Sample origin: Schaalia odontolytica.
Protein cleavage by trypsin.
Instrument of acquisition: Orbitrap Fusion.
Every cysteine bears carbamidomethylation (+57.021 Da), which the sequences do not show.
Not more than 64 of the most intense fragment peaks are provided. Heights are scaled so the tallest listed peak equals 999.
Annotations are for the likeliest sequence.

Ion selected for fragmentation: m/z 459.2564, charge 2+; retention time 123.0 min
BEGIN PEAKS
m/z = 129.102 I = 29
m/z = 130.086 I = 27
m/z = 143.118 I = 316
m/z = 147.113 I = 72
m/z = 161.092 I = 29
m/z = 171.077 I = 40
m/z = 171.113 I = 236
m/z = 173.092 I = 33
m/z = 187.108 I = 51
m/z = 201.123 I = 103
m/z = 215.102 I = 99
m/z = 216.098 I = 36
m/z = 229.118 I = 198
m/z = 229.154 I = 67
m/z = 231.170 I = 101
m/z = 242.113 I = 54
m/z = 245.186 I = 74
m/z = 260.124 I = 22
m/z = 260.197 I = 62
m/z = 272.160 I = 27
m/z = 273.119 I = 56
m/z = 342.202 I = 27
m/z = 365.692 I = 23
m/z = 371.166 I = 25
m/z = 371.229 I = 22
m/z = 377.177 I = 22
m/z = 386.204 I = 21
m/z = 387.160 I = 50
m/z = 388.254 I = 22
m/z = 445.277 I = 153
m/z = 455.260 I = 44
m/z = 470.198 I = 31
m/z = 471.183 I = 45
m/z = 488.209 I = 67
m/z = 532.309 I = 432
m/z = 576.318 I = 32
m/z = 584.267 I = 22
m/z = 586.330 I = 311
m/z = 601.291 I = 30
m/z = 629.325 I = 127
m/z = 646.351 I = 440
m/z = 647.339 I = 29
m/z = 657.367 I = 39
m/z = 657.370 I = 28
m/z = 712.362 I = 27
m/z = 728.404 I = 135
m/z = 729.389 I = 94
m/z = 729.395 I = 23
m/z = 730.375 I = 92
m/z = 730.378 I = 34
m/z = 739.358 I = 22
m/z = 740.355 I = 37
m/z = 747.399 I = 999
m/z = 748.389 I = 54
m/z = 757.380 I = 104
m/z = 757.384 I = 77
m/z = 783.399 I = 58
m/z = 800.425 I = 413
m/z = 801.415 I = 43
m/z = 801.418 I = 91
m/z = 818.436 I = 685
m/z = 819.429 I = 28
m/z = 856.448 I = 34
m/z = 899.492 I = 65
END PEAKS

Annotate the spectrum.
y1 at 147.113, y2 at 260.197, y3 at 388.254, y4 at 445.277, y5 at 532.309, y6 at 646.351, y7 at 747.399, y8 at 818.436, b2 at 171.113, b3 at 272.160, b4 at 386.204, y1-H2O at 129.102, y1-NH3 at 130.086, y3-NH3 at 371.229, y6-NH3 at 629.325, y7-H2O at 729.389, y7-NH3 at 730.375, y7-NH3²⁺ at 365.692, y8-H2O at 800.425, y8-NH3 at 801.415, a2 at 143.118, int. AT at 173.092, int. TN at 216.098, int. SGQ at 273.119, int. NSGQ at 387.160

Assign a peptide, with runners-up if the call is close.
  VATNSGQIK, very high, 99%

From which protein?
Enolase (eno, A0A2X0U5Q7), residues 399 to 407.

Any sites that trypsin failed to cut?
No missed cleavages.

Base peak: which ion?
m/z 747.399 is due to y7, that is, the last 7 residues (TNSGQIK), charge 1+.

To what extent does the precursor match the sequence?
A theoretical m/z of 459.2562 puts the error at +0.5 ppm.